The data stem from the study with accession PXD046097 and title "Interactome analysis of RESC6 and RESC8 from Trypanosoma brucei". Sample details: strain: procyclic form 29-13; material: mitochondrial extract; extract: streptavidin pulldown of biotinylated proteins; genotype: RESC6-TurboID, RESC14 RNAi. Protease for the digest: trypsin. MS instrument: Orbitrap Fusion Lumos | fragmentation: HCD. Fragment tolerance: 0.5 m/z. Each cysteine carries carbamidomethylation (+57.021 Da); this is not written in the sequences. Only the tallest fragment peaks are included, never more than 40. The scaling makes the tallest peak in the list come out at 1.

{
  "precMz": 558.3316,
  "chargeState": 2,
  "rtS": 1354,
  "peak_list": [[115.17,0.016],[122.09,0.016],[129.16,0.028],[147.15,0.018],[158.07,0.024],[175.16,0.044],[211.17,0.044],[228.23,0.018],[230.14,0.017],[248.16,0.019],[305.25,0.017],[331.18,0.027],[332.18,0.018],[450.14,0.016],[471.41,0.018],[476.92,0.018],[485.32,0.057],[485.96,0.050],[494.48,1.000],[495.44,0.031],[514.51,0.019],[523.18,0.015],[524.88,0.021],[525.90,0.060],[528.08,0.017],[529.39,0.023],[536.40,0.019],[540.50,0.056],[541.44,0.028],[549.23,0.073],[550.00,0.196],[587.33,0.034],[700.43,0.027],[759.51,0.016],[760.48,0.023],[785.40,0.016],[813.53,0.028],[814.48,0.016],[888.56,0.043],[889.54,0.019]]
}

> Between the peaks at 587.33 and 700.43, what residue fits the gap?
The peaks are 113.10 apart, matching leucine or isoleucine (L/I) with residue mass 113.08.

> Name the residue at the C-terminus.
K (lysine).

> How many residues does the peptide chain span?
The peptide has 9 residues.

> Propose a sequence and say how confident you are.
ARETEILRK 99%

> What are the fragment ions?
147.15: y1
529.39: y4
888.56: y7
587.33: b5
700.43: b6
813.53: b7
485.32: b8²⁺
129.16: y1-H2O
211.17: b2-NH3
814.48: b7 isotope
889.54: y7 isotope

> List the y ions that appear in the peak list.
y1, y4 and y7.

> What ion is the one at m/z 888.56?
At m/z 888.56 the ion is y7, which denotes the last 7 residues (ETEILRK), charge 1+.

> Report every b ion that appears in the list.
b5, b6, b7 and b8.

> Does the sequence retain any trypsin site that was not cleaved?
Number missed: 2, directly after R2 and R8.